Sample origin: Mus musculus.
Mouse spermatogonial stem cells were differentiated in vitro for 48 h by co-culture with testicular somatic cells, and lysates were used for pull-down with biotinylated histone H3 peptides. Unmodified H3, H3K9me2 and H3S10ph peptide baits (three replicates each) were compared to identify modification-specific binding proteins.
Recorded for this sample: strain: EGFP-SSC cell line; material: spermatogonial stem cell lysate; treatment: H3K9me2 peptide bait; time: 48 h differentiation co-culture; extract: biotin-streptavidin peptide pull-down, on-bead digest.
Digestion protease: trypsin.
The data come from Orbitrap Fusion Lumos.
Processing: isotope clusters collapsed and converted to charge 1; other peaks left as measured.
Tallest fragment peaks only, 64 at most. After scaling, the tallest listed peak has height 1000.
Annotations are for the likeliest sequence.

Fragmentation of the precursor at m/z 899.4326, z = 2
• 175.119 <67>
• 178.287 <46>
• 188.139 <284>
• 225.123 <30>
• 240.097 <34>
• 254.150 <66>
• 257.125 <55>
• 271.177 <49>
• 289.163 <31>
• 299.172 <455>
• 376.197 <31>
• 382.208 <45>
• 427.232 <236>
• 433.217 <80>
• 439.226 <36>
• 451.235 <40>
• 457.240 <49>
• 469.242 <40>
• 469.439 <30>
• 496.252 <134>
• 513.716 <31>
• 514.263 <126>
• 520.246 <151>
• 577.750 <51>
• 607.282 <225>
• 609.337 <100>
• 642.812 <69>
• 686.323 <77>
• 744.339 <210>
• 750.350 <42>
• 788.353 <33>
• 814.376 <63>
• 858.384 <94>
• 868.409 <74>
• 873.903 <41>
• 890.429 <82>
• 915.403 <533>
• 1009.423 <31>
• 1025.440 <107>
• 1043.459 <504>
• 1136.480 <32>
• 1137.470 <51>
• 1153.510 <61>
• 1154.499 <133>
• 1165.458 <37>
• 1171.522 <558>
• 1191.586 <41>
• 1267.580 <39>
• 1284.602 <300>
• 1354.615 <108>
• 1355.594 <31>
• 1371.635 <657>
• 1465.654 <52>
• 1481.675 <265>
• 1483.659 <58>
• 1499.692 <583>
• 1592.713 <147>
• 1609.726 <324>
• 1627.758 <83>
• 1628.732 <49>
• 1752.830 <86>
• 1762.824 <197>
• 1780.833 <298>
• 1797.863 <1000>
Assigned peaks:
175.119 → y(1)
289.163 → y(2)
376.197 → y(3)
433.217 → y(4)
520.246 → y(5)
607.282 → y(6)
744.339 → y(7)
858.384 → y(8)
915.403 → y(9)
1043.459 → y(10)
1171.522 → y(11)
1284.602 → y(12)
642.812 → y(12)^2+
1371.635 → y(13)
686.323 → y(13)^2+
1499.692 → y(14)
750.350 → y(14)^2+
1627.758 → y(15)
814.376 → y(15)^2+
299.172 → b(2)
427.232 → b(3)
514.263 → b(4)
1191.586 → b(10)
1025.440 → y(10)-H2O
513.716 → y(10)-NH3^2+
1153.510 → y(11)-H2O
1154.499 → y(11)-NH3
577.750 → y(11)-NH3^2+
1267.580 → y(12)-NH3
1354.615 → y(13)-NH3
1481.675 → y(14)-H2O
1609.726 → y(15)-H2O
496.252 → b(4)-H2O
609.337 → b(5)-H2O
271.177 → a(2)
890.429 → precursor-H2O^2+
1797.863 → precursor
257.125 → QQ internal
457.240 → QQSL internal
Best candidate: [+57.0215]-LQQSLQQGNHSSGSNR
Certainty: 85%
Runners-up: anything else, probability 15%
Chemical formula: C70H116N28O28; Monoisotopic mass: 1796.8514 Da; Intensity explained: 81%; Bond coverage: 15 of 15; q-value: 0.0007; Residues whose order the peaks leave open: none